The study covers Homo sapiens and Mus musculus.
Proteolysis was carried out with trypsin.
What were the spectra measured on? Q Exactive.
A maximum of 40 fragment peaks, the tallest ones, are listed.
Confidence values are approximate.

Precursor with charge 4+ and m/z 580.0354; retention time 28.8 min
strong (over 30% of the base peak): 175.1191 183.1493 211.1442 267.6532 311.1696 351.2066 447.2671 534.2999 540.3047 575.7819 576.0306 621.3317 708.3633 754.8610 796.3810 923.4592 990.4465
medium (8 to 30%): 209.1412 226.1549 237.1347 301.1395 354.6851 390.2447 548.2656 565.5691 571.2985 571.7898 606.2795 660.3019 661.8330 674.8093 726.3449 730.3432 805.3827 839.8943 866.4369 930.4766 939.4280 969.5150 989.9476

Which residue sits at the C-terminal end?
Arginine (R).

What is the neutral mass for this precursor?
Neutral mass: 2316.112 Da; formula: (m/z − 1.00728) × 4.

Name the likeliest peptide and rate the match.
  KPLTTSGFHHSEEGTSSSGSKR	0.99

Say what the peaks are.
534.2999 → y5
621.3317 → y6
708.3633 → y7
447.2671 → y4
175.1191 → y1
183.1493 → int. PL-CO
990.4465 → y19^2 iso1
575.7819 → prec-NH3^4
576.0306 → prec-NH3^4 iso1
267.6532 → y5^2
311.1696 → y6^2
796.3810 → b15-H2O^2
754.8610 → b14^2
211.1442 → int. PL
674.8093 → y13^2
354.6851 → y7^2
660.3019 → y19^3
730.3432 → y21^3
989.9476 → y19^2
969.5150 → b9
839.8943 → b16-H2O^2
606.2795 → y12^2
726.3449 → b13^2
226.1549 → b2
805.3827 → b15^2
390.2447 → y3
939.4280 → y18^2
866.4369 → y9
661.8330 → b12^2

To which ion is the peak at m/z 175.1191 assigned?
m/z 175.1191 is labelled y1, which refers to the last residue (R), charge 1+.

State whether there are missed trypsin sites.
The count is 1, after K21.

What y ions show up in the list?
y1, y3, y4, y5, y6, y7, y9, y12, y13, y18, y19 and y21.

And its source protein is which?
Centrosomal protein of 170 kDa (CEP170, Q5SW79, Homo sapiens), residues 561 to 582.